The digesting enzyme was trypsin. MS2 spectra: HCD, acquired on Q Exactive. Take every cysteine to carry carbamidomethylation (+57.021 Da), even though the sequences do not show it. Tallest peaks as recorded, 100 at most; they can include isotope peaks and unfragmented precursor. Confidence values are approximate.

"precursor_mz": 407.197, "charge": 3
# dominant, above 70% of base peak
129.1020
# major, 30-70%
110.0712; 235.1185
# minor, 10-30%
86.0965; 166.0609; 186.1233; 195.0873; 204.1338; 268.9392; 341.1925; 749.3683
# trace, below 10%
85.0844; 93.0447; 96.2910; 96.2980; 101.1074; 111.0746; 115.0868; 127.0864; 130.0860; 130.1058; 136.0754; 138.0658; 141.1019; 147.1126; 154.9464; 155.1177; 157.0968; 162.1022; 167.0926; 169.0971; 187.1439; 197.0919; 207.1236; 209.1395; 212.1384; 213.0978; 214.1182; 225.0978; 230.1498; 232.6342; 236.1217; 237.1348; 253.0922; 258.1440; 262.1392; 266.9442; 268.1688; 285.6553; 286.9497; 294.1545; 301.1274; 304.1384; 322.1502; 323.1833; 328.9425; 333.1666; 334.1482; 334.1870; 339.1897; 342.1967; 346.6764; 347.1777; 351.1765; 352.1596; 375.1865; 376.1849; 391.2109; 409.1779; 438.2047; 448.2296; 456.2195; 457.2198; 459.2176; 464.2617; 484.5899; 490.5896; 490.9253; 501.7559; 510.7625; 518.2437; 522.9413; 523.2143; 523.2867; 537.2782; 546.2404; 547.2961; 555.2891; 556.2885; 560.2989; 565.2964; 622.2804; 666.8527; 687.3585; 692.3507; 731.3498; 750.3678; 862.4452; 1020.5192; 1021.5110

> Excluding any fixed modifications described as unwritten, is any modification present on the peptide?
Yes, this peptide has oxidation on M7.

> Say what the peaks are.
y1+ +K 147.1126
y2+ +D 262.1392
y3+ +N 376.1849
y4+ +M(ox) 523.2143
y5+ +V 622.2804
y8++ +HYI 518.2437
b3+ +SPH 322.1502
y1-H2O+ 129.1020
y1-NH3+ 130.0860
y4-CH4SO+ 459.2176
b3-H2O+ 304.1384
a2+ 157.0968
a3+ 294.1545
imm(L/I) 86.0965
imm(K) 101.1074
imm(H) 110.0712
imm(Y) 136.0754
imm(H) isotope 111.0746
y1-H2O+ isotope 130.1058

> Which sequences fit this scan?
SPHYIVM(ox)NDK
Chance of being right: 0.99
Alternatives: nothing close